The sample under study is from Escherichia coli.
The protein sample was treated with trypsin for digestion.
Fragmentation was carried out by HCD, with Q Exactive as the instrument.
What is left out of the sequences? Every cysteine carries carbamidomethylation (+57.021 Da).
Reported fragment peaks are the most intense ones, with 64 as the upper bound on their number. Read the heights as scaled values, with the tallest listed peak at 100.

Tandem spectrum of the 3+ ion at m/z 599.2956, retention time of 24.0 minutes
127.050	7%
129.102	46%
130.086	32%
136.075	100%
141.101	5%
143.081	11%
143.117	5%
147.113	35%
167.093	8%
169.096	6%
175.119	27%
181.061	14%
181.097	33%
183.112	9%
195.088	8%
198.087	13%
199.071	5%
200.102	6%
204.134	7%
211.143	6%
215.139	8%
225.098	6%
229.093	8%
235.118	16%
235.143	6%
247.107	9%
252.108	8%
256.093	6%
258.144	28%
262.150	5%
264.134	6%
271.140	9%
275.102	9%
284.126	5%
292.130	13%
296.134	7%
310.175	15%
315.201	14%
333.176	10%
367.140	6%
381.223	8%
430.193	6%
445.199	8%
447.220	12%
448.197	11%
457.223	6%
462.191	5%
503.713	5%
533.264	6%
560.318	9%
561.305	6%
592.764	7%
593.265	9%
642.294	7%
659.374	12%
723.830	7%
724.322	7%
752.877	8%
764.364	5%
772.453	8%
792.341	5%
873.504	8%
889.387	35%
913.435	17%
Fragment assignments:
147.11 y1
333.18 y3
167.09 y3^2+
447.22 y4
659.37 y6
772.45 y7
873.50 y8
752.88 y15^2+
292.13 b2
462.19 b9^2+
129.10 y1-H2O
130.09 y1-NH3
258.14 y2-H2O
430.19 y4-NH3
561.31 y11-NH3^2+
275.10 b2-NH3
503.71 b10-H2O^2+
723.83 b14-NH3^2+
264.13 a2
195.09 int GH
215.14 int TL
252.11 int GGH
296.13 int GHT
136.08 Y immonium
First choice: YQGGHN[Deamidated]AGHTLVINGEK [moderate, 80%]
Precursor neutral mass: 1794.865 Da